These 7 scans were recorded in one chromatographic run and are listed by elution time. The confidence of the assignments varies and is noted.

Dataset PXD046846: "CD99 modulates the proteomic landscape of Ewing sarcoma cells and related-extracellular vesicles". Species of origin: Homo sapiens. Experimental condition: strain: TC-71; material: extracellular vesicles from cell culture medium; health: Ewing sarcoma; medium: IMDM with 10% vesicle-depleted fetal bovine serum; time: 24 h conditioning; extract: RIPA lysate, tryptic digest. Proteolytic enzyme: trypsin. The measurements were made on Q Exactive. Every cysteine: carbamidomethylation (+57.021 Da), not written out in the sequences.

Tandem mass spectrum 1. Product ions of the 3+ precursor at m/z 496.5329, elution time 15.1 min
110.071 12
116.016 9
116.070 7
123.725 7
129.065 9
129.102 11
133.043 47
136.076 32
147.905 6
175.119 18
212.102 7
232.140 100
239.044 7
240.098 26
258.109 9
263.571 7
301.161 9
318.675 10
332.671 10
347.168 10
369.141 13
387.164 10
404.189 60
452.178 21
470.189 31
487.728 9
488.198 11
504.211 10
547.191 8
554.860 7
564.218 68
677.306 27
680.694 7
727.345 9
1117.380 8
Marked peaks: y1 175.12 | y2 232.14 | y3 347.17 | y4 404.19 | y5 564.22 | y6 677.31 | b2 258.11 | b4 488.20 | y4-NH3 387.16 | y5-NH3 547.19 | b2-H2O 240.10 | b3-H2O 369.14 | b4-H2O 470.19 | Imm-C(cam) 133.04 | Imm-Y 136.08
What it could be:
1. EQETYCICGN[Deamidated]GR	secure
Chemical formula: C58H90N18O24S2
Precursor error: -3.2 ppm

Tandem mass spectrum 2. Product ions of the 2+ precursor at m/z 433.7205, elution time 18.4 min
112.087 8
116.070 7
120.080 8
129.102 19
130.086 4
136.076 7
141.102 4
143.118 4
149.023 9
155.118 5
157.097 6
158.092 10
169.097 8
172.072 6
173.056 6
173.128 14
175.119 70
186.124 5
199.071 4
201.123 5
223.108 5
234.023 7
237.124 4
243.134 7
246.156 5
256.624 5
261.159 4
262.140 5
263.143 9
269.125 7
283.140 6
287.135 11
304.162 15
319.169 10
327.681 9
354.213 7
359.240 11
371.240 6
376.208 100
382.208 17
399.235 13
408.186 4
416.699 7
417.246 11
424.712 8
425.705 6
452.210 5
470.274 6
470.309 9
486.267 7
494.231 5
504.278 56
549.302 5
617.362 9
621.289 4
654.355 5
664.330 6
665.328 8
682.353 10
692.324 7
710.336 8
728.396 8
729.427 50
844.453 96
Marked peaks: y1 175.12 | y2 246.16 | y3 359.24 | y7 2+ 376.21 | b2 173.06 | b6 621.29 | b7 692.32 | y1-NH3 158.09 | a7 664.33 | prec-H2O 2+ 424.71 | Imm-R-NH3 112.09
What it could be:
1. DGALELAR plus a sodium ion in place of a proton (+21.982 Da), site not determined	probable

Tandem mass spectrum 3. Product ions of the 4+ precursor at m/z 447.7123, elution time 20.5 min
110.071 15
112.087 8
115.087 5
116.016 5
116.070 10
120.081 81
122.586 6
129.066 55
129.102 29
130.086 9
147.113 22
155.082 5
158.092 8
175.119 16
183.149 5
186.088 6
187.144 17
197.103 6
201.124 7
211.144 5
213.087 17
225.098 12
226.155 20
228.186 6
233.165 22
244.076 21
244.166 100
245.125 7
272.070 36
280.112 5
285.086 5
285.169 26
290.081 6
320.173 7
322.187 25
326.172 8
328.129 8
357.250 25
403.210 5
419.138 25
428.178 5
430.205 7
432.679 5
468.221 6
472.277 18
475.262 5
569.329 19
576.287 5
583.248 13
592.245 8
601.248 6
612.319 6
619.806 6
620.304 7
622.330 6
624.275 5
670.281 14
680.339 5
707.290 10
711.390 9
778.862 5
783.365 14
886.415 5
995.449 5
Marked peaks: y1 147.11 | y2 244.17 | y2 2+ 122.59 | y3 357.25 | y4 472.28 | y5 569.33 | y5 2+ 285.17 | y8 886.42 | y10 2+ 576.29 | y11 2+ 619.81 | b2 290.08 | y1-H2O 129.10 | y1-NH3 130.09 | y2-H2O 226.16 | y6-NH3 2+ 320.17 | b2-H2O 272.07 | b3-H2O 419.14 | b10-H2O 2+ 601.25 | b12-H2O 2+ 707.29 | internal LP-CO 183.15 | internal SH-CO 197.10 | internal LS 201.12 | internal LP 211.14 | internal PD 213.09 | internal SH 225.10 | internal PDL 326.17 | internal SHKD 468.22 | Imm-H 110.07 | Imm-F 120.08 | y11 2+ M+1 620.30
What it could be:
1. ECFLSHKDDSPDLPK	secure
Chemical formula: C77H118N20O27S
Precursor error: +0.3 ppm
Cleavage: one end was not made by the enzyme

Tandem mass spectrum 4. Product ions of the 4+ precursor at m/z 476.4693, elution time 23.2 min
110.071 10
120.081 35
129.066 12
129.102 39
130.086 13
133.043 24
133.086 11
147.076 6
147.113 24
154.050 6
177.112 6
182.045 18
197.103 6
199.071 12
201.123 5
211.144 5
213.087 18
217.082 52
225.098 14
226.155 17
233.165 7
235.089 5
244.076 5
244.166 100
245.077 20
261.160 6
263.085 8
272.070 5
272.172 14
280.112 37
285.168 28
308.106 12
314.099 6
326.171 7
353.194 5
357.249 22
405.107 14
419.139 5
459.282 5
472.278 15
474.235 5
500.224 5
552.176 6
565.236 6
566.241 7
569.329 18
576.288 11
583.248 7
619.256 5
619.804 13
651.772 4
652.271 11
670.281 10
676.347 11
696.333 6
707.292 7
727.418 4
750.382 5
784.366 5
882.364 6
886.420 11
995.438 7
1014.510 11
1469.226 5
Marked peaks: y1 147.11 | y2 244.17 | y3 357.25 | y4 472.28 | y5 569.33 | y5 2+ 285.17 | y8 886.42 | y9 1014.51 | y10 2+ 576.29 | y11 2+ 619.80 | y12 2+ 676.35 | b2 245.08 | b3 405.11 | b4 552.18 | y1-H2O 129.10 | y1-NH3 130.09 | y2-H2O 226.16 | b8-H2O 2+ 500.22 | b12-H2O 2+ 707.29 | a2 217.08 | internal SH-CO 197.10 | internal LS 201.12 | internal LP 211.14 | internal PD 213.09 | internal SH 225.10 | internal FL-CO 233.17 | internal FL 261.16 | internal CF-CO 280.11 | internal CF 308.11 | internal PDL 326.17 | internal SHK 353.19 | Imm-H 110.07 | Imm-F 120.08 | Imm-C(cam) 133.04
What it could be:
1. N[Deamidated]ECFLSHKDDSPDLPK	secure
Chemical formula: C81H123N21O30S
Precursor error: +0.8 ppm

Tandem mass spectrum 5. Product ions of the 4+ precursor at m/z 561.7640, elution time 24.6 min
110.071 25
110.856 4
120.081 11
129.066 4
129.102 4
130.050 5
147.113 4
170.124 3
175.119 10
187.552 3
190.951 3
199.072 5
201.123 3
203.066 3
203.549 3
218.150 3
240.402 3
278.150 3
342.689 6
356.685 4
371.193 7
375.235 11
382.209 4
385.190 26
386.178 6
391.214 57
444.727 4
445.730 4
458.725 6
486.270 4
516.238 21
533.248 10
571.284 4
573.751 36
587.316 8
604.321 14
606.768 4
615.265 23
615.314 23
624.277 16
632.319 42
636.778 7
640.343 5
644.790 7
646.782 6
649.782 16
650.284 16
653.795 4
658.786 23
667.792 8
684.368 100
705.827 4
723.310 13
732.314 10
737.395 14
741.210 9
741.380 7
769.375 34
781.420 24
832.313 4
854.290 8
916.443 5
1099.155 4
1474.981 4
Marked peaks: y1 175.12 | y3 375.24 | y4 486.27 | y5 587.32 | y6 684.37 | y6 2+ 342.69 | y7 781.42 | y7 2+ 391.21 | b3 386.18 | b4 533.25 | b5 632.32 | b6 769.38 | b6 2+ 385.19 | b7 916.44 | b7 2+ 458.73 | b8 2+ 516.24 | b9 2+ 573.75 | b10 2+ 624.28 | b11 2+ 667.79 | b12 2+ 732.31 | y7-H2O 2+ 382.21 | b10-H2O 2+ 615.27 | b11-H2O 2+ 658.79 | b12-H2O 2+ 723.31 | a5 604.32 | a6 741.38 | internal TV 201.12 | Imm-H 110.07 | Imm-F 120.08
What it could be:
1. NRDFVHFDDTSEPPTE[Dehydrated]TVR	uncertain
2. NRDFVHFDDTSEPPT[Dehydrated]ETVR	uncertain
These differ only in where the modification sits.

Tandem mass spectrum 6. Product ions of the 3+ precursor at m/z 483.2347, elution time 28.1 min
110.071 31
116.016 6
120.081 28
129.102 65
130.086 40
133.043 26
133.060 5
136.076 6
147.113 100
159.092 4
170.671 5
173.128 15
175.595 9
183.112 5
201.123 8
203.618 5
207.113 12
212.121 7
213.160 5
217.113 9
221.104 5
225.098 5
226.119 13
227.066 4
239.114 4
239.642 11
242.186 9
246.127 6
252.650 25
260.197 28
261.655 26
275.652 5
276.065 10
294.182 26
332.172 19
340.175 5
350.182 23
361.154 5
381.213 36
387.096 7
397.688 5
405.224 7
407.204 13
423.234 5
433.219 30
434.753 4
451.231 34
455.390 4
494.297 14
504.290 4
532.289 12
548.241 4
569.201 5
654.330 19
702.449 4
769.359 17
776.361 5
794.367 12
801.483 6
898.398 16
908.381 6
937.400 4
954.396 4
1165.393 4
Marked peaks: y1 147.11 | y2 294.18 | y3 381.21 | y4 494.30 | y5 654.33 | y6 769.36 | y7 898.40 | b3 350.18 | b3 2+ 175.60 | b4 451.23 | b4 2+ 226.12 | b5 2+ 275.65 | b6 2+ 340.18 | b7 794.37 | b7 2+ 397.69 | b8 954.40 | y1-H2O 129.10 | y1-NH3 130.09 | b3-H2O 332.17 | b4-H2O 433.22 | b4-H2O 2+ 217.11 | b5-H2O 532.29 | b7-H2O 776.36 | a4 423.23 | internal TV-CO 173.13 | internal TV-H2O 183.11 | internal TV 201.12 | internal HT-H2O 221.10 | internal SH 225.10 | internal HT 239.11 | internal DC 276.07 | internal CLS 361.15 | Imm-H 110.07 | Imm-F 120.08 | Imm-C(cam) 133.04
What it could be:
1. [Delta:H(2)C(2)]-VSHTVEDCLSFK	probable
Precursor error: +0.7 ppm

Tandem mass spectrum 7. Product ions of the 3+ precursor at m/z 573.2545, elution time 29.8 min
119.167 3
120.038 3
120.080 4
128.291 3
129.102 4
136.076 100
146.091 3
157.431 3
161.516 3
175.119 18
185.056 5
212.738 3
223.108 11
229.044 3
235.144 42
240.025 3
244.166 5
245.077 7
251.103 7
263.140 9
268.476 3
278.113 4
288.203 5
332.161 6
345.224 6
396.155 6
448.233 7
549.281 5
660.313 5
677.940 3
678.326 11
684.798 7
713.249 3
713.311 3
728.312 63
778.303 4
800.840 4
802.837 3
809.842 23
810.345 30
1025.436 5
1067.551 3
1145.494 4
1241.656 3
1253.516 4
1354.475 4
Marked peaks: y1 175.12 | y2 288.20 | y3 448.23 | y4 549.28 | y5 678.33 | y10 2+ 684.80 | y11 2+ 728.31 | y12 2+ 809.84 | b2 263.14 | y5-H2O 660.31 | y8-NH3 1025.44 | y12-H2O 2+ 800.84 | b3-H2O 332.16 | a2 235.14 | internal YS-CO 223.11 | internal YS 251.10 | internal YN 278.11 | Imm-Y 136.08 | y12 2+ M+1 810.35
What it could be:
1. VYSYYNLDETCIR plus a sodium ion in place of a proton (+21.982 Da), site not determined	probable